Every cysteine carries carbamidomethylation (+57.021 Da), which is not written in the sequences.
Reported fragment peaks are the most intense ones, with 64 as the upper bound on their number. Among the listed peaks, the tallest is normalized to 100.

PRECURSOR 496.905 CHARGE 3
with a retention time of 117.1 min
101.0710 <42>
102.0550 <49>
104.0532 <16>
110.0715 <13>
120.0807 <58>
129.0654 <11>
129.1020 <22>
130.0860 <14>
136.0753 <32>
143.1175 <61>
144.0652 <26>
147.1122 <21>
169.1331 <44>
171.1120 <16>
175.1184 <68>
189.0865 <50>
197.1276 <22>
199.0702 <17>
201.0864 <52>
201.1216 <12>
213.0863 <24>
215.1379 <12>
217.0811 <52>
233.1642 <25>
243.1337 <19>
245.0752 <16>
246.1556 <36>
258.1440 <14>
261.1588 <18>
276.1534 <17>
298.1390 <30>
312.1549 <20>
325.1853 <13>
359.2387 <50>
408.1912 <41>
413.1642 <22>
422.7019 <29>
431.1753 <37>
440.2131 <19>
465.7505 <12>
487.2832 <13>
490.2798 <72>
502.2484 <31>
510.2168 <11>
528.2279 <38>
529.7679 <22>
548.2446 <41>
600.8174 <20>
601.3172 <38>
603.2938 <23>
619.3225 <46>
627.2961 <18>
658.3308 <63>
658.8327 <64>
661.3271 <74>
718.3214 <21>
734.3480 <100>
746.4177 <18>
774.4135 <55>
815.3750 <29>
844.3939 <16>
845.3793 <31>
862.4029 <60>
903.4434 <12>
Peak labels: 175.1184 is y1 | 246.1556 is y2 | 359.2387 is y3 | 490.2798 is y4 | 619.3225 is y5 | 734.3480 is y6 | 862.4029 is y7 | 529.7679 is y9²⁺ | 217.0811 is b2 | 431.1753 is b4 | 528.2279 is b5 | 627.2961 is b6 | 844.3939 is y7-H2O | 845.3793 is y7-NH3 | 422.7019 is y7-H2O²⁺ | 199.0702 is b2-H2O | 298.1390 is b3-H2O | 413.1642 is b4-H2O | 510.2168 is b5-H2O | 189.0865 is a2 | 169.1331 is int(PV-CO) | 197.1276 is int(PV) | 201.1216 is int(TV) | 213.0863 is int(DP) | 245.0752 is int(DE) | 312.1549 is int(VDP) | 325.1853 is int(PVQ) | 440.2131 is int(DPVQ) | 101.0710 is immonium Q | 102.0550 is immonium E | 104.0532 is immonium M
Potential peptides:
1. DTVDPVQDEMLAR, probability 99%
PTMs: none
Elemental formula: C61H101N17O24S
Calculated mass: 1487.6926 Da
Bond coverage: 10 of 12
Protein: DNA replication licensing factor MCM2 (MCM2, P49736)
Residues: 665-677
Taxon: Homo sapiens
Order taken from the database: D1-T2, V3-D4

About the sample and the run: The sample comes from Homo sapiens. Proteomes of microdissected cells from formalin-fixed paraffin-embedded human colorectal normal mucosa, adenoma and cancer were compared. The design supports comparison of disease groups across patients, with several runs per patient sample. Sample details: material: colorectal tissue, microdissected cells (FFPE); clinical group: cancer. The proteins were cleaved with trypsin. Frag. method: HCD.